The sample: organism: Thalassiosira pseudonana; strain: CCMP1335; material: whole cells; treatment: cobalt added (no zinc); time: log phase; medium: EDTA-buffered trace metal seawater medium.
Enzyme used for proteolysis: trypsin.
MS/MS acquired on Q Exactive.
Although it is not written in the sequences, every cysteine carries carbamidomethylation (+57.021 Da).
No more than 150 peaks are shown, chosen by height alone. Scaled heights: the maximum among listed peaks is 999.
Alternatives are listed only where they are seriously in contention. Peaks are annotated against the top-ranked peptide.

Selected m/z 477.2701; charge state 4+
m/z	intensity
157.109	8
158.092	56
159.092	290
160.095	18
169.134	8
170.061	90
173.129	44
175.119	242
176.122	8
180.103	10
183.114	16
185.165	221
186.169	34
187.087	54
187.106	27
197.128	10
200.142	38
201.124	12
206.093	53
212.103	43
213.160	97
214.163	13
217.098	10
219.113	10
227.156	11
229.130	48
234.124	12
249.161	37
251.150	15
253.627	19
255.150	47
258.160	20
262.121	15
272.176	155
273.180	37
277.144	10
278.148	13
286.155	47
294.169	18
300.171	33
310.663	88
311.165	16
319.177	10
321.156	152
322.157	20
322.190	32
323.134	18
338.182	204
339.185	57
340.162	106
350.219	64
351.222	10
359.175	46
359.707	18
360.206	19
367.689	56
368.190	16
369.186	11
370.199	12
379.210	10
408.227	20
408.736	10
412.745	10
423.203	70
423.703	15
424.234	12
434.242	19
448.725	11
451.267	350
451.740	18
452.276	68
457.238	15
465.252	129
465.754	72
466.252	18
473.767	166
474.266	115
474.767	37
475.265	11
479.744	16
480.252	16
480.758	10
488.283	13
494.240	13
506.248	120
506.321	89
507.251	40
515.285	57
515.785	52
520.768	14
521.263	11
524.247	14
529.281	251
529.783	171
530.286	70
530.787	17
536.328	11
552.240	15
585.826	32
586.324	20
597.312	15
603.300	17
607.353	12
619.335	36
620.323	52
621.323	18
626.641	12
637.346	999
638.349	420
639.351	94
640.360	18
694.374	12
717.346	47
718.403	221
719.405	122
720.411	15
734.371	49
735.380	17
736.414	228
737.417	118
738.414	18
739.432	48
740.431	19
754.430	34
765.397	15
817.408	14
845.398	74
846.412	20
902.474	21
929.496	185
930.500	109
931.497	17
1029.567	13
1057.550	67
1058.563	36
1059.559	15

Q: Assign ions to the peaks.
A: 175.119 -> y(1) +R, 338.182 -> y(2) +Y, 451.267 -> y(3) +I, 637.346 -> y(4) +W, 319.177 -> y(4)++, 736.414 -> y(5) +V, 213.160 -> b(2) +VL, 350.219 -> b(3) +H, 506.321 -> b(4) +R, 718.403 -> b(6) +PD, 359.707 -> b(6)++, 408.227 -> b(7)++ +P, 929.496 -> b(8) +N, 465.252 -> b(8)++, 1057.550 -> b(9) +Q, 529.281 -> b(9)++, 585.826 -> b(10)++ +L, 157.109 -> y(1)-H2O, 158.092 -> y(1)-NH3, 321.156 -> y(2)-NH3, 434.242 -> y(3)-NH3, 619.335 -> y(4)-H2O, 620.323 -> y(4)-NH3, 310.663 -> y(4)-NH3++, 520.768 -> b(9)-NH3++, 185.165 -> a(2), 212.103 -> internal PN, 251.150 -> internal LH, 258.160 -> internal VW-CO, 272.176 -> internal WI-CO, 286.155 -> internal VW, 294.169 -> internal HR, 300.171 -> internal WI, 340.162 -> internal PNQ, 369.186 -> internal RPD, 506.248 -> internal HRPD, 552.240 -> internal PDPNQ, 159.092 -> imm(W), 160.095 -> imm(W) isotope, 176.122 -> y(1) isotope, 186.169 -> a(2) isotope, 214.163 -> b(2) isotope, 273.180 -> internal WI-CO isotope, 311.165 -> y(4)-NH3++ isotope, 322.157 -> y(2)-NH3 isotope, 339.185 -> y(2) isotope, 351.222 -> b(3) isotope, 465.754 -> b(8)++ isotope, 466.252 -> b(8)++ 2nd isotope, 507.251 -> internal HRPD isotope, 529.783 -> b(9)++ isotope, 530.286 -> b(9)++ 2nd isotope, 530.787 -> b(9)++ 3rd isotope, 586.324 -> b(10)++ isotope, 621.323 -> y(4)-NH3 isotope, 638.349 -> y(4) isotope, 639.351 -> y(4) 2nd isotope, 640.360 -> y(4) 3rd isotope, 719.405 -> b(6) isotope, 720.411 -> b(6) 2nd isotope, 737.417 -> y(5) isotope, 738.414 -> y(5) 2nd isotope, 930.500 -> b(8) isotope, 931.497 -> b(8) 2nd isotope

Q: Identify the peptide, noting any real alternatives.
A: VLHRPDPNQLVWIYR
Est. probability: 0.90

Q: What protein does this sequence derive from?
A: Prohibitin (THAPSDRAFT_17349, B8BS69, Thalassiosira pseudonana), residues 85 to 99.

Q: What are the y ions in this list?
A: y1, y2, y3, y4 and y5.

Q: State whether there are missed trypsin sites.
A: Missed cleavages: none.

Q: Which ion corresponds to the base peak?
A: At m/z 637.346 the ion is y(4), which denotes the last 4 residues (WIYR), charge 1+.